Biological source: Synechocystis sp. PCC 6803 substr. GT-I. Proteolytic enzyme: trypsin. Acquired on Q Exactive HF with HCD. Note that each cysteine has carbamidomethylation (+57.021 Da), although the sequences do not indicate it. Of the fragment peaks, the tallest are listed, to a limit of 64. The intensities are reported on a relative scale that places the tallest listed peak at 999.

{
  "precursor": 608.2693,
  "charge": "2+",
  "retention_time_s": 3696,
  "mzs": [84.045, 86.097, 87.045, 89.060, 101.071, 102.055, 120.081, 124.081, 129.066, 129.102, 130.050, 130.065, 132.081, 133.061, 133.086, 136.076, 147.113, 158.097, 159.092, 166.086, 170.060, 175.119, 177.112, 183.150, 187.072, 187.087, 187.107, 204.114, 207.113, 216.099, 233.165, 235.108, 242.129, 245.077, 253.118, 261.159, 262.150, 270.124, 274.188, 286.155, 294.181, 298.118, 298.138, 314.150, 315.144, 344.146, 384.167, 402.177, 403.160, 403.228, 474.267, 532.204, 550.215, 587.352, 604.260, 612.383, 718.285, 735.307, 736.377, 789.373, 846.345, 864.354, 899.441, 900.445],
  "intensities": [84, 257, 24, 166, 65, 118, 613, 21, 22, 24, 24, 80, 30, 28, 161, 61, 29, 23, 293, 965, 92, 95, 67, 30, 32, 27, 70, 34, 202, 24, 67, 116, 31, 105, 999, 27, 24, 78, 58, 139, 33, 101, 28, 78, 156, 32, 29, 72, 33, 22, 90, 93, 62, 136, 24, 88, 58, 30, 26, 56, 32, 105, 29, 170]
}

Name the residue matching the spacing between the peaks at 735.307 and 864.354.
The gap equals 129.047 and corresponds to glutamate (E), which has a residue mass of 129.043.

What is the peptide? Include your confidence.
1) WQSFADEVSF: high

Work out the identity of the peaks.
84.05 E-H2O immonium, 101.07 Q immonium, 102.06 E immonium, 120.08 F immonium, 159.09 W immonium, 166.09 y1, 187.07 AD internal, 187.11 VS internal, 216.10 QS internal, 235.11 y2-H2O, 245.08 DE internal, 253.12 y2, 298.12 b2-NH3, 315.14 b2, 344.15 DEV internal, 384.17 b3-H2O, 402.18 b3, 718.29 b6-NH3, 735.31 b6, 846.35 b7-H2O, 864.35 b7

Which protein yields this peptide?
Chromophore lyase CpcT/CpeT (cpcT, P74371), residues 187 to 196.

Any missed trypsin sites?
Missed cleavages: none.